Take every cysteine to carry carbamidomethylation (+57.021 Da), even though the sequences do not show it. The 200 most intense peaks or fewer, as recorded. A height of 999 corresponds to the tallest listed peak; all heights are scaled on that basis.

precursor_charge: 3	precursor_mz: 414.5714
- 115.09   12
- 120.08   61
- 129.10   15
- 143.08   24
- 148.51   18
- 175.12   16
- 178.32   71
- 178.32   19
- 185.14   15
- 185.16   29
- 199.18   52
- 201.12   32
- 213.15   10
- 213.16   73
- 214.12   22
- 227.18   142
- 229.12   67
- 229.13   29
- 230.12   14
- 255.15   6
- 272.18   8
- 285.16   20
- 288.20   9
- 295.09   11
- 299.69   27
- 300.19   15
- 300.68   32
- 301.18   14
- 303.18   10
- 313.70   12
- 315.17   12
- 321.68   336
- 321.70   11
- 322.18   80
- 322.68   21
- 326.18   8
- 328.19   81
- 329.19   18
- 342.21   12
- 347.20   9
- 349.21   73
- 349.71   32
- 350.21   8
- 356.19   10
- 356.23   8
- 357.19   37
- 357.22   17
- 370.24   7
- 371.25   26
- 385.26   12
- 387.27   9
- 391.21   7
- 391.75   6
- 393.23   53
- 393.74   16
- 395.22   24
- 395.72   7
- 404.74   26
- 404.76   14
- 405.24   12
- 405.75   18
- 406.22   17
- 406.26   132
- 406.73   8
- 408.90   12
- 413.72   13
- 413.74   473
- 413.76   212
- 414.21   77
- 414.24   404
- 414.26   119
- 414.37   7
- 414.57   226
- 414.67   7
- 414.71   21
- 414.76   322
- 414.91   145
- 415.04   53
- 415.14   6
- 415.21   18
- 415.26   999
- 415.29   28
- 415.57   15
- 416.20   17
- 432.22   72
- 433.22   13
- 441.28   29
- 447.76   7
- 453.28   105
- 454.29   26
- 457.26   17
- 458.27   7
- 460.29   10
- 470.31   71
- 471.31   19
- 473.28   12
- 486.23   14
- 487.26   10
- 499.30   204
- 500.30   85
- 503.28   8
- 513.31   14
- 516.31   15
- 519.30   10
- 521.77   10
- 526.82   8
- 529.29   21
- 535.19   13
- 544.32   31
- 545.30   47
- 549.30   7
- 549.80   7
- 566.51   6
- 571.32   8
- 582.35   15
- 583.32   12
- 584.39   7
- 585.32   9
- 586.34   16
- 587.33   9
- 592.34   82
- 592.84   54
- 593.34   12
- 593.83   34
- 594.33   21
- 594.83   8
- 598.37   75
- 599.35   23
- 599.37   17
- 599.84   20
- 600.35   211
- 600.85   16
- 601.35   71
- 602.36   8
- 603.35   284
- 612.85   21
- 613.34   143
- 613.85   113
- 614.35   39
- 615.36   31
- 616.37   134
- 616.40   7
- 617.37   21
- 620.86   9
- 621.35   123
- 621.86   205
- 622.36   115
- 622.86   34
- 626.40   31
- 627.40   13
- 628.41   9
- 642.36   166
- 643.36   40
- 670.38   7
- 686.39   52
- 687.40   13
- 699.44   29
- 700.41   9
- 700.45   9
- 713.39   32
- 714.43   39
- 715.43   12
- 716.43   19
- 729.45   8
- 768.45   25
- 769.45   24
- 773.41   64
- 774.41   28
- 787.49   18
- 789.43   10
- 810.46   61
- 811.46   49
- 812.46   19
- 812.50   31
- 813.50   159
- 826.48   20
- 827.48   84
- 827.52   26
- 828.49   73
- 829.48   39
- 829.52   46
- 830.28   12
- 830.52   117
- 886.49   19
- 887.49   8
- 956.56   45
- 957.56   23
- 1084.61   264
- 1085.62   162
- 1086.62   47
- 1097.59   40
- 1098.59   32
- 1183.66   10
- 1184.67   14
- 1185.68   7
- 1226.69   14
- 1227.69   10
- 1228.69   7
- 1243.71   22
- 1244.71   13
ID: KNPLFPLEQR
Assignment confidence: 99%
PTMs: none
Chemical formula: C57H92N16O15
Error: -0.4 ppm
Measured neutral mass: 1240.692 Da
Fragment annotation:
  175.12 y1
  303.18 y2
  432.22 y3
  545.30 y4
  642.36 y5
  321.68 y5^2+
  789.43 y6
  395.22 y6^2+
  416.20 z3
  529.29 z4
  773.41 z6
  886.49 z7
  1097.59 z9
  549.30 z9^2+
  453.28 b4
  300.68 b5^2+
  349.21 b6^2+
  405.75 b7^2+
  357.22 c3
  470.31 c4
  714.43 c6
  956.56 c8
  1084.61 c9
  414.21 y3-H2O
  774.41 z6+H
  1098.59 z9+H
  583.32 b5-NH3
  616.37 c5-H
  408.90 precursor-NH3^3+
  414.57 precursor^3+
  621.35 precursor^2+
  120.08 imm. F
  301.18 b5^2+ isotope
  322.18 y5^2+ isotope
  322.68 y5^2+ 2nd isotope
  349.71 b6^2+ isotope
  350.21 b6^2+ 2nd isotope
  395.72 y6^2+ isotope
  433.22 y3 isotope
  454.29 b4 isotope
  471.31 c4 isotope
  549.80 z9^2+ isotope
  617.37 c5-H isotope
  643.36 y5 isotope
  715.43 c6 isotope
  887.49 z7 isotope
  957.56 c8 isotope
  1085.62 c9 isotope
  1086.62 c9 2nd isotope
Likely interfering peptide: LDVPNIR (2+), giving b2 229.12, y2 288.20, b3 328.19, y4 499.30, y5 598.37, y6 713.39

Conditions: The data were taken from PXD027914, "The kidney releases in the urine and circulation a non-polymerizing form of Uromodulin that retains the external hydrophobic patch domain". Protease: trypsin. The fragments were produced by EThcD.